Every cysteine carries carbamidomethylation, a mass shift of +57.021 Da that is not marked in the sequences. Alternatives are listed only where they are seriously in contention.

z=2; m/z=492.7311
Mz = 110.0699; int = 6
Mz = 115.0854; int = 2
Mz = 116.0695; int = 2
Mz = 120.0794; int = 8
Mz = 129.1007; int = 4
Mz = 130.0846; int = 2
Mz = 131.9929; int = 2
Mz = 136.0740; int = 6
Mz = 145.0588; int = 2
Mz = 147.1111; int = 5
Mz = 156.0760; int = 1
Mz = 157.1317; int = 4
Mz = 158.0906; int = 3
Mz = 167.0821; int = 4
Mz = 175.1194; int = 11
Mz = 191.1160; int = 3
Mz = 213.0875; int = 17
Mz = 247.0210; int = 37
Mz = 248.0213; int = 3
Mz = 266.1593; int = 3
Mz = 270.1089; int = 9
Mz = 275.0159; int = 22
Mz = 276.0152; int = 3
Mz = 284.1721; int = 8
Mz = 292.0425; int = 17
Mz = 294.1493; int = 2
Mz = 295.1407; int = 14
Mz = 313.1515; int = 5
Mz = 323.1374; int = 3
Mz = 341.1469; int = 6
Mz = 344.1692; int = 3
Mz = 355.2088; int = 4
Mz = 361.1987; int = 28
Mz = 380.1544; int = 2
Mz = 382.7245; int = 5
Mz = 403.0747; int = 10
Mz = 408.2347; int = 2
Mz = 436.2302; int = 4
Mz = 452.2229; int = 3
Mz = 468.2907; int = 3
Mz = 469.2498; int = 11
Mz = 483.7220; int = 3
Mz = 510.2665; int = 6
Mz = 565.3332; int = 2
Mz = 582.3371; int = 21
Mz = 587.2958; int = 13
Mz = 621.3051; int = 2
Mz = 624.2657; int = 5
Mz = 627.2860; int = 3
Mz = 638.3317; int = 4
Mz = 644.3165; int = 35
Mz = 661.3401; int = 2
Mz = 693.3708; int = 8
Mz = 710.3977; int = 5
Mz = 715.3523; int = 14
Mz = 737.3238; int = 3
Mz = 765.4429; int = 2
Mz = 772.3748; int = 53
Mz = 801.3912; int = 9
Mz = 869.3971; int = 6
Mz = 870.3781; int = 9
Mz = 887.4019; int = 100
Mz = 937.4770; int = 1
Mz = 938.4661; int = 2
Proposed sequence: PN(+0.98)GAGPEWR
Estimated confidence: firm
Could also be: none close
Elemental formula: C43H61N13O14 | Calculated mass: 983.4461 Da | Precursor error: +1.6 ppm | Explained intensity: 55% | Bonds covered: 7 of 8 | Protein: Zinc finger protein 764 (ZNF764, Q96H86) | Protein's organism: Homo sapiens | Observed mass: 983.448 Da | Residues the ladder does not order: P6-E7
Marked peaks:
Mz = 110.0699; int = 6; ann = ?
Mz = 115.0854; int = 2; ann = ?
Mz = 116.0695; int = 2; ann = ?
Mz = 120.0794; int = 8; ann = ?
Mz = 129.1007; int = 4; ann = ?
Mz = 130.0846; int = 2; ann = ?
Mz = 131.9929; int = 2; ann = ?
Mz = 136.0740; int = 6; ann = ?
Mz = 145.0588; int = 2; ann = ?
Mz = 147.1111; int = 5; ann = ?
Mz = 156.0760; int = 1; ann = ?
Mz = 157.1317; int = 4; ann = ?
Mz = 158.0906; int = 3; ann = y1-NH3
Mz = 167.0821; int = 4; ann = ?
Mz = 175.1194; int = 11; ann = y1
Mz = 191.1160; int = 3; ann = ?
Mz = 213.0875; int = 17; ann = b2
Mz = 247.0210; int = 37; ann = ?
Mz = 248.0213; int = 3; ann = ?
Mz = 266.1593; int = 3; ann = ?
Mz = 270.1089; int = 9; ann = b3
Mz = 275.0159; int = 22; ann = ?
Mz = 276.0152; int = 3; ann = ?
Mz = 284.1721; int = 8; ann = ?
Mz = 292.0425; int = 17; ann = ?
Mz = 294.1493; int = 2; ann = y4(2+)
Mz = 295.1407; int = 14; ann = ?
Mz = 313.1515; int = 5; ann = a4
Mz = 323.1374; int = 3; ann = b4-H2O
Mz = 341.1469; int = 6; ann = b4
Mz = 344.1692; int = 3; ann = y2-NH3
Mz = 355.2088; int = 4; ann = ?
Mz = 361.1987; int = 28; ann = y2
Mz = 380.1544; int = 2; ann = b5-H2O
Mz = 382.7245; int = 5; ann = ?
Mz = 403.0747; int = 10; ann = ?
Mz = 408.2347; int = 2; ann = ?
Mz = 436.2302; int = 4; ann = ?
Mz = 452.2229; int = 3; ann = ?
Mz = 468.2907; int = 3; ann = ?
Mz = 469.2498; int = 11; ann = ?
Mz = 483.7220; int = 3; ann = p-H2O(2+)
Mz = 510.2665; int = 6; ann = ?
Mz = 565.3332; int = 2; ann = ?
Mz = 582.3371; int = 21; ann = ?
Mz = 587.2958; int = 13; ann = y4
Mz = 621.3051; int = 2; ann = ?
Mz = 624.2657; int = 5; ann = b7
Mz = 627.2860; int = 3; ann = y5-NH3
Mz = 638.3317; int = 4; ann = ?
Mz = 644.3165; int = 35; ann = y5
Mz = 661.3401; int = 2; ann = ?
Mz = 693.3708; int = 8; ann = ?
Mz = 710.3977; int = 5; ann = ?
Mz = 715.3523; int = 14; ann = y6
Mz = 737.3238; int = 3; ann = ?
Mz = 765.4429; int = 2; ann = ?
Mz = 772.3748; int = 53; ann = y7
Mz = 801.3912; int = 9; ann = ?
Mz = 869.3971; int = 6; ann = y8-H2O
Mz = 870.3781; int = 9; ann = y8-NH3
Mz = 887.4019; int = 100; ann = y8
Mz = 937.4770; int = 1; ann = ?
Mz = 938.4661; int = 2; ann = ?

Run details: Species sampled: Homo sapiens. Tandem mass spectra were obtained by HCD.